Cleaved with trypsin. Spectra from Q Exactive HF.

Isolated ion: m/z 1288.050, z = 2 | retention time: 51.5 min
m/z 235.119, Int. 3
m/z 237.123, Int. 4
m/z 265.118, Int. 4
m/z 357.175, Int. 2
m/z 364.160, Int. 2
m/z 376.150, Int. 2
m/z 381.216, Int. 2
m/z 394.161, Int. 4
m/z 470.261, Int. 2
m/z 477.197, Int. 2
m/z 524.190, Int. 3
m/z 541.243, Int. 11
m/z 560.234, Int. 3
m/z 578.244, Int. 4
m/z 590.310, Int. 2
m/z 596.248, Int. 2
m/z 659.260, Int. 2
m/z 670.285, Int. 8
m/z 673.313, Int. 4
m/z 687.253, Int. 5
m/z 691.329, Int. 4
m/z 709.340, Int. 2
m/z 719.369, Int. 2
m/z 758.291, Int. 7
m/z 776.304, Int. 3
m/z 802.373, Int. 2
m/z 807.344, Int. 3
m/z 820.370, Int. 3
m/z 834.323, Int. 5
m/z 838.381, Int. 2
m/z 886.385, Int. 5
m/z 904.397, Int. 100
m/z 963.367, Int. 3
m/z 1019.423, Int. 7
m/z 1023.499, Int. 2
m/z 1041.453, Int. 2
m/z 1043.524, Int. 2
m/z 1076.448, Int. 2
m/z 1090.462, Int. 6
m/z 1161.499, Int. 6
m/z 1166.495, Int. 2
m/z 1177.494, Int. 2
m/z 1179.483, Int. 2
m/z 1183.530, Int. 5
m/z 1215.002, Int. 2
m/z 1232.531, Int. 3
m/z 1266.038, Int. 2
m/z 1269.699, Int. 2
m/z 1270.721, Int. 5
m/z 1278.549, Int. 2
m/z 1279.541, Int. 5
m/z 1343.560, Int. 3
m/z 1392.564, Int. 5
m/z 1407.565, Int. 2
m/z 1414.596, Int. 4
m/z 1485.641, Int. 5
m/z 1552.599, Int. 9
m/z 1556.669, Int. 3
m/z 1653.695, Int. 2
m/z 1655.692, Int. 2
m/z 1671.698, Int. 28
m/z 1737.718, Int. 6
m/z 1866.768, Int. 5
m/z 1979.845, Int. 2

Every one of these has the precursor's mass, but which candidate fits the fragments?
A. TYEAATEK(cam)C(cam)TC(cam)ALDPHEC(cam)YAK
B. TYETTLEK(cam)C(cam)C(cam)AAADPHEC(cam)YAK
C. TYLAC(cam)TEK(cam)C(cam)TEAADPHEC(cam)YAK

B
Ion types: b and y; matched: 12 for A, 27 for B and 16 for C.

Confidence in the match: 90%
Interpreted peaks: {"235.119": "internal PH", "237.123": "a2", "265.118": "b2", "364.160": "internal PHE", "376.150": "b3-H2O", "381.216": "y3", "394.161": "b3", "477.197": "b4-H2O", "524.190": "internal PHEC(cam)", "541.243": "y4", "578.244": "b5-H2O", "670.285": "y5", "687.253": "internal PHEC(cam)Y", "691.329": "b6-H2O", "709.340": "b6", "758.291": "internal PHEC(cam)YA", "807.344": "y6", "820.370": "b7-H2O", "838.381": "b7", "886.385": "y7-H2O", "904.397": "y7", "1019.423": "y8", "1023.499": "b8", "1090.462": "y9", "1161.499": "y10", "1166.495": "b9-NH3", "1179.483": "b19^2", "1183.530": "b9", "1215.002": "b20^2", "1232.531": "y11", "1279.541": "precursor-NH3^2", "1343.560": "b10", "1392.564": "y12", "1414.596": "b11", "1485.641": "b12", "1552.599": "y13", "1556.669": "b13", "1653.695": "b14-H2O", "1671.698": "b14", "1737.718": "y14", "1866.768": "y15", "1979.845": "y16"}